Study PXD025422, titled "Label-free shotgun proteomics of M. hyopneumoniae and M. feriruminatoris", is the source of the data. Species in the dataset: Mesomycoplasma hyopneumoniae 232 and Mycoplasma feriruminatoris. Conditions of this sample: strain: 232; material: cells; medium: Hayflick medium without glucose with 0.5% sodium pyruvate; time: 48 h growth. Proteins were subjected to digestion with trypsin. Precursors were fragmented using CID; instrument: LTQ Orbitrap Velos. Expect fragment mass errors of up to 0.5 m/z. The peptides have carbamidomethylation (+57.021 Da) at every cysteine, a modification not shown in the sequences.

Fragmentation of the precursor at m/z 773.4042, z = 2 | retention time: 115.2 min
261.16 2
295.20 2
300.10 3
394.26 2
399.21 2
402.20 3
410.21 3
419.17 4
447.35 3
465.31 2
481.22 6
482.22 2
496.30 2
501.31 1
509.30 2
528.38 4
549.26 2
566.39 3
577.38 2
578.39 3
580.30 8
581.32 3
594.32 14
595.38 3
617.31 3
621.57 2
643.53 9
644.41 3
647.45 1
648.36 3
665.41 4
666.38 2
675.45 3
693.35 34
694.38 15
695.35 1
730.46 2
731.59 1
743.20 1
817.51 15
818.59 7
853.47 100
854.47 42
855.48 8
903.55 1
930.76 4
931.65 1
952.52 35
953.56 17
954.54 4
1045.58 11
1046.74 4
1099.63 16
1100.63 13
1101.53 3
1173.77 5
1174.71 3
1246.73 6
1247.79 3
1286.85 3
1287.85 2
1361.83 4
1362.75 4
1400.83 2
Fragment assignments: 496.30 is y4+, 643.53 is y5+, 853.47 is y7+, 952.52 is y8+, 1099.63 is y9+, 1246.73 is y10+, 1361.83 is y11+, 300.10 is b3+, 447.35 is b4+, 594.32 is b5+, 693.35 is b6+, 903.55 is b8+, 675.45 is b6-H2O+, 419.17 is a4+, 566.39 is a5+, 665.41 is a6+, 595.38 is b5+ M+1, 644.41 is y5+ M+1, 694.38 is b6+ M+1, 854.47 is y7+ M+1, 953.56 is y8+ M+1, 1100.63 is y9+ M+1, 1247.79 is y10+ M+1, 1362.75 is y11+ M+1
Call: ALDFFVPIFEGYK
Conf.: 99%
Elemental formula: C78H108N14O19
Theoretical neutral mass: 1544.7915 Da
Precursor mass error: +1.5 ppm
Bond coverage: 7 of 12
Neutral mass: 1544.794 Da